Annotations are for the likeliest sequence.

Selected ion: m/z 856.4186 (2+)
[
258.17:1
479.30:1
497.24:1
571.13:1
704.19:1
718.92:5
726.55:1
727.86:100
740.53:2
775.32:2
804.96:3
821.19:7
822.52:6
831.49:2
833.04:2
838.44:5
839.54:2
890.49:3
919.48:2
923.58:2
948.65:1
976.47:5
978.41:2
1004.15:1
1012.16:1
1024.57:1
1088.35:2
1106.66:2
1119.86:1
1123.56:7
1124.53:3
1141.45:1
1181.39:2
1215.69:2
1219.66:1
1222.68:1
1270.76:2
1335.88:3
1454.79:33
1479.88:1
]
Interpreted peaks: {"b2": 258.17, "y15-H2O++": 718.92, "y15++": 727.86, "a8": 822.52, "y11": 976.47, "y15": 1454.79}
Candidate peptides: {"[Carbamidomethyl]-TVPSFFGGSADLAGSNK": "very weak"}
Observed mass: 1710.823 Da

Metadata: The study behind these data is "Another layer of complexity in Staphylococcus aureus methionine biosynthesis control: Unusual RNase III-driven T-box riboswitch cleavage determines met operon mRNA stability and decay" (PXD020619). Source organism: Staphylococcus aureus subsp. aureus str. Newman. Recorded for this sample: strain: Newman; material: cells; medium: chemically defined medium without methionine; treatment: methionine addition after methionine deprivation; dose: 10 mM methionine. The proteins had been digested by trypsin. Fragment masses are of low resolution, good to about 0.5 m/z.